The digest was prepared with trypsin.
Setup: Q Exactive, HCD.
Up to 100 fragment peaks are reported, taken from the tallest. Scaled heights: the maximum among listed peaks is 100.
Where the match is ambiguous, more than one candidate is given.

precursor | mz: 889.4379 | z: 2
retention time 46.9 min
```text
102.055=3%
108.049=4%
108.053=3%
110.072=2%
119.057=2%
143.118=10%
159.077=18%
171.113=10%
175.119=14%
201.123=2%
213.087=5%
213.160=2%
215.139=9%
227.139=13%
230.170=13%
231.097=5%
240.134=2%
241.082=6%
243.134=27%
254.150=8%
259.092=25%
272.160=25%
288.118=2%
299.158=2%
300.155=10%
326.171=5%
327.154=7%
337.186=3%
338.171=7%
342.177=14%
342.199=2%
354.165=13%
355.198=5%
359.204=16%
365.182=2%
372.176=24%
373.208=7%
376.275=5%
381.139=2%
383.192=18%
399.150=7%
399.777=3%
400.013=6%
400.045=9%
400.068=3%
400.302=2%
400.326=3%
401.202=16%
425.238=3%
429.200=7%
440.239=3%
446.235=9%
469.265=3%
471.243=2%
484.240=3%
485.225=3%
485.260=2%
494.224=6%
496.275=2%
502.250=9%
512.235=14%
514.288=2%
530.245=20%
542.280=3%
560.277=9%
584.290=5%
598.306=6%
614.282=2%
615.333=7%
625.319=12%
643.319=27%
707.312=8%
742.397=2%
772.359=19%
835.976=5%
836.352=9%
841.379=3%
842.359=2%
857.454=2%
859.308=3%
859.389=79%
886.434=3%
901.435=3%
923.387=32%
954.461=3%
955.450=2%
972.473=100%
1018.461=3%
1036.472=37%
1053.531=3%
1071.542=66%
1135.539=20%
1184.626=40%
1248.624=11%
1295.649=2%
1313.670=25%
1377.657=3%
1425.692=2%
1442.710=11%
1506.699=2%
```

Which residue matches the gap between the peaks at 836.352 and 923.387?
A difference of 87.035 is observed; it matches serine (S), residue mass 87.032.

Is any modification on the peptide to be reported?
Yes, this peptide has oxidation on M11.

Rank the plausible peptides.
{"TGLEELVLSEM[+15.9949]NSPSR": "secure"}

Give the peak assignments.
972.473 [y(9)-CH4SO+], 859.389 [y(8)-CH4SO+], 1071.542 [y(10)-CH4SO+], 1184.626 [y(11)-CH4SO+], 1036.472 [y(9)+], 923.387 [y(8)+], 643.319 [y(6)-CH4SO+], 272.160 [b(3)+], 1313.670 [y(12)-CH4SO+], 372.176 [internal LEE], 530.245 [b(5)+], 1135.539 [y(10)+], 772.359 [y(7)-CH4SO+], 159.077 [b(2)+], 383.192 [b(4)-H2O+], 359.204 [y(3)+], 401.202 [b(4)+], 175.119 [y(1)+], 512.235 [b(5)-H2O+], 342.177 [y(3)-NH3+], 354.165 [internal LEE-H2O], 625.319 [b(6)-H2O+], 1442.710 [y(13)-CH4SO+], 1248.624 [y(11)+], 300.155 [internal GLE], 560.277 [y(5)+], 446.235 [y(4)+], 836.352 [y(7)+], 502.250 [a(5)+], 254.150 [b(3)-H2O+], 707.312 [y(6)+], 429.200 [internal GLEE], 373.208 [a(4)+], 102.055 [imm. E], 1377.657 [y(12)+], 1018.461 [y(9)-H2O+], 1506.699 [y(13)+], 471.243 [internal EELV], 742.397 [b(7)+], 342.199 [internal ELV], 485.260 [internal LEEL]

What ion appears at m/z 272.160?
At m/z 272.160: b(3)+, corresponding to the first 3 residues (TGL), charge 1+.

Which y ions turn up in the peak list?
y1, y3, y4, y5, y6, y7, y8, y9, y10, y11, y12 and y13.